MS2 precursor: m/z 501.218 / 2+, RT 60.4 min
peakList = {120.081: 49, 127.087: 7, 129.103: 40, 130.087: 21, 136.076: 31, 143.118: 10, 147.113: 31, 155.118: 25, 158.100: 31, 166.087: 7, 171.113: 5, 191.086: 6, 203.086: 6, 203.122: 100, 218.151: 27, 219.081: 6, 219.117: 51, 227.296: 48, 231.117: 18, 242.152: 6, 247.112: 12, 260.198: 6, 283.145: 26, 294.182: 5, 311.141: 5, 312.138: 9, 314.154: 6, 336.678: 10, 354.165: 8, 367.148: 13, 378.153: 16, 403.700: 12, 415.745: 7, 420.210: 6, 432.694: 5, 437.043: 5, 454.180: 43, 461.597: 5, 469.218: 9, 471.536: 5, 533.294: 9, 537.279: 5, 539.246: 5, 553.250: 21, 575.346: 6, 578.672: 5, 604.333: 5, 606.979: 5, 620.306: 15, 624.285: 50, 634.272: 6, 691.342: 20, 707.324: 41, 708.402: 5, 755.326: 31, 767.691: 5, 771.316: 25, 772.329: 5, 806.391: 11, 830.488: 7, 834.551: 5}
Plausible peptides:
* MVM(ox)AVSC(mmts)AK, 55%
* M(ox)VMAVSC(mmts)AK, 40%
The doubt is over which residue is modified.
Measured neutral mass: 1000.421 Da
Peak labels, assuming the first: 147.113 [y1]; 218.151 [y2]; 367.148 [y3]; 454.180 [y4]; 553.250 [y5]; 624.285 [y6]; 771.316 [y7]; 231.117 [b2]; 378.153 [b3]; 129.103 [y1-H2O]; 130.087 [y1-NH3]; 219.081 [y4-NH3^2+]; 707.324 [y7-CH4SO]; 806.391 [y8-CH4SO]; 314.154 [b3-CH4SO]; 203.122 [a2]; 469.218 [prec-CH4SO^2+]

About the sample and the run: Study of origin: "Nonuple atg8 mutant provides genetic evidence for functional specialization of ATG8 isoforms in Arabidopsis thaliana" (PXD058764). The sample derives from Arabidopsis thaliana. Sample details: strain: Col-0; material: seedlings, 7-day-old; extract: streptavidin pull-down of biotinylated proteins, on-bead trypsin digest. Proteins were proteolysed with trypsin. The mass spectrometer used was Orbitrap Exploris 480, with HCD as the fragmentation method.